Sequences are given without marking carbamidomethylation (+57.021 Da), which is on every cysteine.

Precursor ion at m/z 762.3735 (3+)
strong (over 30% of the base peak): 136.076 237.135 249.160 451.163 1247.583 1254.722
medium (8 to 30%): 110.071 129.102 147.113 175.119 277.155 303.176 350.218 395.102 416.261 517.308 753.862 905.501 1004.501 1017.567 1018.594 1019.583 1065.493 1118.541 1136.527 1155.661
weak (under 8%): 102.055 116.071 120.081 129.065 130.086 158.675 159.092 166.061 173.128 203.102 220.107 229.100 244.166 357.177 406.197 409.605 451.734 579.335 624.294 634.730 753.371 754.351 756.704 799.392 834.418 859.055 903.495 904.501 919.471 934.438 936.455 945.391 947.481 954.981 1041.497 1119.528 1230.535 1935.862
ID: EDDRVAIHEAMEQ(deam)QTISIAK
Reliability: 30%
Competing matches: EDDRVAIHEAMEQQ(deam)TISIAK 25%; EDDRVAIHEAMEQQTISIAK selected as M+1 10%
Precursor neutral mass: 2284.099 Da
Fragment matches (best match): a1 102.055, Imm-H 110.071, y1-H2O 129.102, y1-NH3 130.086, y1 147.113, prec-NH3^3 756.704, b7 799.392, b16^2 934.438, b8 936.455, b9 1065.493, b10 1136.527

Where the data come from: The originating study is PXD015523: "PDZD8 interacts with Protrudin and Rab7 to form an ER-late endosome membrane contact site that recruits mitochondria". This sample is of Homo sapiens origin. Cleaved with trypsin. Run on Q Exactive Plus. Charge deconvolution was applied to those fragments whose charge was readable.